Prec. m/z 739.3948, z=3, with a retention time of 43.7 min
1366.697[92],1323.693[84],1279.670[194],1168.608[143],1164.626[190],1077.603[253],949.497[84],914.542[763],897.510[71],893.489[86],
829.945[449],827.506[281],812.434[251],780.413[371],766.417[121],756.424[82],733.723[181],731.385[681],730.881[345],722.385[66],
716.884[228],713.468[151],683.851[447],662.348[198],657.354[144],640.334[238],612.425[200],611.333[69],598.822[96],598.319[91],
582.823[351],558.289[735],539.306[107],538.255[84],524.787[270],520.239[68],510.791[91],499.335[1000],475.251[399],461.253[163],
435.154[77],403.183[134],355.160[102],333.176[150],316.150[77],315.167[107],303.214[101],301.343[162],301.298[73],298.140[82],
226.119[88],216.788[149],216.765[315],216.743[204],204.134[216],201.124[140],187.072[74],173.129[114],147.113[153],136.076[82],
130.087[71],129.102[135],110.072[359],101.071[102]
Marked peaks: y1 +K at 147.113 | y2 +G at 204.134 | y3 +E at 333.176 | y5 +PQ at 558.289 | y6 +V at 657.354 | y7 +V at 756.424 | y8 +H at 893.489 | y10 +FQ at 1168.608 | b8 at 812.434 | b9 +H at 949.497 | b9²⁺ at 475.251 | b10²⁺ +V at 524.787 | b11²⁺ +F at 598.319 | b12 +Q at 1323.693 | b12²⁺ at 662.348 | b13²⁺ +H at 730.881 | b14²⁺ +V at 780.413 | b15²⁺ +V at 829.945 | y1-H2O at 129.102 | y1-NH3 at 130.087 | y3-H2O at 315.167 | y3-NH3 at 316.150 | y6-NH3 at 640.334 | p-NH3³⁺ at 733.723 | int TV-CO at 173.129 | int EG at 187.072 | int TV at 201.124 | int PQ at 226.119 | int PQE at 355.160 | Imm-Q at 101.071 | Imm-H at 110.072 | b11²⁺ M+1 at 598.822
Match: RATVQGAQHVFQHVVPQEGK (99%)
Modifications: none | Molecular formula: C97H154N32O28 | Calculated mass: 2215.1610 Da | Mass error: +0.7 ppm | Explained intensity: 47% | Backbone bonds with an ion: 11 of 19 | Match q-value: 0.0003 | Protein's organism: Mus musculus

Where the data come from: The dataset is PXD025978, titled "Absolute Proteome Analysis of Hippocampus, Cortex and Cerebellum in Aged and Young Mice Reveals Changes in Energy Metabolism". The sample originates from Mus musculus. Conditions of this sample: strain: C57BL/10J; extract: SDS lysate, MED FASP LysC and trypsin digest. Enzymatic digestion was performed using trypsin. The fragmentation method was HCD, and the measurements were made on Q Exactive HF.